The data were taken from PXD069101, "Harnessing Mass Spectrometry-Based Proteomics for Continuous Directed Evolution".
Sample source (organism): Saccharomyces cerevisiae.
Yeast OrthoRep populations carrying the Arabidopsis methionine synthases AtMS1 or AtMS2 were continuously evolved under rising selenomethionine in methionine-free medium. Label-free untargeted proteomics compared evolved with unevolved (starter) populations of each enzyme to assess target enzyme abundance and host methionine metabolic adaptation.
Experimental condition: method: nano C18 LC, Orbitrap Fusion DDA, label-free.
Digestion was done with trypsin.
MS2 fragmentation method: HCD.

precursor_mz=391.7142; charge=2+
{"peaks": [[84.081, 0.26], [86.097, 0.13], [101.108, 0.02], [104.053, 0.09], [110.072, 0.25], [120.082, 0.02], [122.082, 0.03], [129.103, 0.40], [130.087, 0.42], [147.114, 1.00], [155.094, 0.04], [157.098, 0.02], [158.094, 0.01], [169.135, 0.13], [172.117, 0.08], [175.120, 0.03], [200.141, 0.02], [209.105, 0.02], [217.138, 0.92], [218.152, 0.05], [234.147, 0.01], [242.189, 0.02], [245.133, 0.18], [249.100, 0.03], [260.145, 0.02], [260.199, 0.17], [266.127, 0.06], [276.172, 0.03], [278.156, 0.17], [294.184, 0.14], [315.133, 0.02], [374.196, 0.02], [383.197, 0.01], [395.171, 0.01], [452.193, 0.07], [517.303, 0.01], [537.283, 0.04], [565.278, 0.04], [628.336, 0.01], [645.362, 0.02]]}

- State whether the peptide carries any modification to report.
  Modifications to report: none.

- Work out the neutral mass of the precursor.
  Taking the proton mass 1.00728 off the m/z and then multiplying by 2 gives 781.414 Da.

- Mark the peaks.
  147.114 y1 +K, 218.152 y2 +A, 517.303 y5 +EGL, 645.362 y6 +Q, 266.127 b2 +HQ, 395.171 b3 +E, 452.193 b4 +G, 565.278 b5 +L, 129.103 y1-H2O, 130.087 y1-NH3, 200.141 y2-H2O, 628.336 y6-NH3, 249.100 b2-NH3, 537.283 a5, 315.133 internal QEG, 84.081 K-NH3 immonium, 86.097 L/I immonium, 101.108 K immonium, 110.072 H immonium

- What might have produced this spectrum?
  * HQEGLAK - 99%

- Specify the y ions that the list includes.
  y1, y2, y5 and y6.

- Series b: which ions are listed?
  b2, b3, b4 and b5.

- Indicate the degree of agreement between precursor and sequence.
  The calculated m/z is 391.7114, so the error is +7.1 ppm.